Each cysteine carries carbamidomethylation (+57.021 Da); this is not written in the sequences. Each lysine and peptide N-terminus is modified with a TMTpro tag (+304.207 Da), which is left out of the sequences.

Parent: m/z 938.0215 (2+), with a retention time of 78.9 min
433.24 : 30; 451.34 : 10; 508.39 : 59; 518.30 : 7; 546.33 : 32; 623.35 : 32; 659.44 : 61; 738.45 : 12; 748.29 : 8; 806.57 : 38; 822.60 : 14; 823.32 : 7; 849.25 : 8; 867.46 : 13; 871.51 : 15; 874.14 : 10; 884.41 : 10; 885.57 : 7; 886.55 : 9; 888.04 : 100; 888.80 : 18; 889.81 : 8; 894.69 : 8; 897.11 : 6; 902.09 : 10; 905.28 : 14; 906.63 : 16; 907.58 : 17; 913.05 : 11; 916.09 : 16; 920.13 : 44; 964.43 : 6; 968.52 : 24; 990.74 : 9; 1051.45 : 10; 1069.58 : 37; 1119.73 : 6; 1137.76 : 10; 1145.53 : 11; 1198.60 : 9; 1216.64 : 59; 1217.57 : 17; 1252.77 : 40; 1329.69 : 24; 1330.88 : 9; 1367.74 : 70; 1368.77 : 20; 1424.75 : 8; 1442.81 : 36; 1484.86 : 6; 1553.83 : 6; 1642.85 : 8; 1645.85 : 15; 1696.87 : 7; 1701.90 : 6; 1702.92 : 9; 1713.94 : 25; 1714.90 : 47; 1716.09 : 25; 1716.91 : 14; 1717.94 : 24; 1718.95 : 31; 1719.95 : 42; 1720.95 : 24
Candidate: QLIFTTEDN(deam)GK (confidence 99%)
Chemical formula: C71[13C]14H137N15[15N]4O27
Theoretical neutral mass: 1874.0282 Da
Intensity explained: 50%
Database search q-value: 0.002
Protein: Translin-associated protein X (TSNAX, Q99598)
Location: 151-161
Organism: Homo sapiens
Peak annotations: 433.24 -> b1, 451.34 -> y1, 508.39 -> y2, 518.30 -> a2, 546.33 -> b2, 623.35 -> y3, 659.44 -> b3, 738.45 -> y4, 806.57 -> b4, 867.46 -> y5, 907.58 -> b5, 968.52 -> y6, 1069.58 -> y7, 1119.73 -> b7-H2O, 1137.76 -> b7, 1198.60 -> y8-H2O, 1216.64 -> y8, 1217.57 -> y8+i, 1252.77 -> b8, 1329.69 -> y9, 1330.88 -> y9+i, 1367.74 -> b9, 1368.77 -> b9+i, 1442.81 -> y10

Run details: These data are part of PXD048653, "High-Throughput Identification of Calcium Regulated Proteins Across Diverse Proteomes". Species of origin: Homo sapiens. Experimental condition: strain: HEK293T; material: cell lysate, soluble fraction after heating; treatment: thermal gradient 42-62 °C (PISA); fraction: 3. Digest: trypsin. Acquisition details: instrument Orbitrap Eclipse, fragmentation CID. Fragments were measured at unit resolution, so match them within 0.5 m/z.